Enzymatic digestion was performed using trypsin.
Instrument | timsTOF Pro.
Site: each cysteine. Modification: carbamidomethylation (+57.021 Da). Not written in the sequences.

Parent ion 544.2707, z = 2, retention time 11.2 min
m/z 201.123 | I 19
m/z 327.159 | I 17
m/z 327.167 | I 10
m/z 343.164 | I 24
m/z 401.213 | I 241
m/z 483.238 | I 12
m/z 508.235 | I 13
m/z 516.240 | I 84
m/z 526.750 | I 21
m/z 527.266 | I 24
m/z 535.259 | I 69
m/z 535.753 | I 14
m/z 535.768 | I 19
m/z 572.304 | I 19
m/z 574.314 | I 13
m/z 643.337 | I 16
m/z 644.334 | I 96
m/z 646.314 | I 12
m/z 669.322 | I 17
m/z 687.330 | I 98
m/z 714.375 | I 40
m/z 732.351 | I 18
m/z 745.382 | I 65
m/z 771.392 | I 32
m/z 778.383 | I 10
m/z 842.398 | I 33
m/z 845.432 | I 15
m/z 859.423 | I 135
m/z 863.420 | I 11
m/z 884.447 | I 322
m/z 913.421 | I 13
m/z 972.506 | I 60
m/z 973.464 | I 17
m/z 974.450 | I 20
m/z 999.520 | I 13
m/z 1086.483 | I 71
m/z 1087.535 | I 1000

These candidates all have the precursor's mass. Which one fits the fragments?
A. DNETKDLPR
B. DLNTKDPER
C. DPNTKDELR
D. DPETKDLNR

Result: B, DLNTKDPER. b and y ion matches: 2 for A, 10 for B, 2 for C and 2 for D.

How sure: 0.99
Fragment matches: a2 (201.123); b3 (343.164); y3 (401.213); y4 (516.240); precursor-NH3++ (535.753); b5 (572.304); y5 (644.334); b6-H2O (669.322); b6 (687.330); y6 (745.382); y7-NH3 (842.398); y7 (859.423); b8 (913.421); y8 (972.506); precursor (1087.535)